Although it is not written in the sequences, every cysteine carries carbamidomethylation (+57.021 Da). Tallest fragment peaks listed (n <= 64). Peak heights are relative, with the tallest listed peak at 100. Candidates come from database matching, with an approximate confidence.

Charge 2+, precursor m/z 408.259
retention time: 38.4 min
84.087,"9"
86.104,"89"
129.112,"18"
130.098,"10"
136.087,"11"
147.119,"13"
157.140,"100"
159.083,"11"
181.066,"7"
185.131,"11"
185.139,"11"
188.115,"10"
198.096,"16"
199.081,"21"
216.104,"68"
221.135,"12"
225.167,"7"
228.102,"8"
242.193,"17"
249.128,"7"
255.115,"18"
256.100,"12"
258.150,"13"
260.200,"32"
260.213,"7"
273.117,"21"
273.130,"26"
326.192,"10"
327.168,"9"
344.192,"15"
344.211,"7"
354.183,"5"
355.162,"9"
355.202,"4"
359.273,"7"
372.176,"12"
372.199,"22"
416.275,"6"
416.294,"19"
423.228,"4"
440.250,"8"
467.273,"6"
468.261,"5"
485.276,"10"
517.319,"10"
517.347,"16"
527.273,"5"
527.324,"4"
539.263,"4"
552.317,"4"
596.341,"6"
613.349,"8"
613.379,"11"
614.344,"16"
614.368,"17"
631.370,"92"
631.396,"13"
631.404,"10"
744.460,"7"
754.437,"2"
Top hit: AINTGVIK (high, 99%)
Monoisotopic mass: 814.4913 Da; Explained intensity: 37%; Backbone bonds with an ion: 7 of 7; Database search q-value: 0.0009; Neutral mass: 814.503 Da
Fragment annotation: {"a2": 157.140, "y6": 631.370, "y2": 260.200, "y4": 416.294, "y2-H2O": 242.193, "y5": 517.347, "y6-NH3": 614.344, "internal-TGV": 258.150, "y1": 147.119, "b2": 185.131, "y6-H2O": 613.379, "y3": 359.273, "y7": 744.460}

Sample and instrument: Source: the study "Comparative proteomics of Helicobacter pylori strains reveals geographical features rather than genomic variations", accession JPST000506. Proteins were cut into peptides with trypsin.